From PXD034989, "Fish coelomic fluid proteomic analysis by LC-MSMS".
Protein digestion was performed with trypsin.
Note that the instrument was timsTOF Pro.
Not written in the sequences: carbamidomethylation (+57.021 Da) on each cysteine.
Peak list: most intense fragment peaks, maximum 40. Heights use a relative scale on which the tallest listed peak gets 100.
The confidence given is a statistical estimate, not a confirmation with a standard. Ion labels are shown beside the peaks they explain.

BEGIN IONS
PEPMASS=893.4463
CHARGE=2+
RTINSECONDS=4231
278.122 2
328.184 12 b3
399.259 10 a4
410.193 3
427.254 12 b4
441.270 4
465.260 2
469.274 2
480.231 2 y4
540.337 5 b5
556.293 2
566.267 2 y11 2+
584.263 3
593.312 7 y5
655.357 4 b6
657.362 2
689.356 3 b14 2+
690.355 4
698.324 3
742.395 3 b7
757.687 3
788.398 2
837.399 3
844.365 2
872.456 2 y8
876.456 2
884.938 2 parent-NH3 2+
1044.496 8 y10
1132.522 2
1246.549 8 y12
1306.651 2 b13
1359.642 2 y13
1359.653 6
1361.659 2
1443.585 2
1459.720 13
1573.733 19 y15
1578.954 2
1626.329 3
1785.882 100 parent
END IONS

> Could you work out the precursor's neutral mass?
The value is 1784.878 Da, the product of (m/z − 1.00728) and 2.

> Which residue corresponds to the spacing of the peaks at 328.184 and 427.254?
Measured gap 99.070 versus residue mass 99.068: a match to valine (V).

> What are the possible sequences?
LVDVLDSGDAAHLAMMK
P(correct): 99%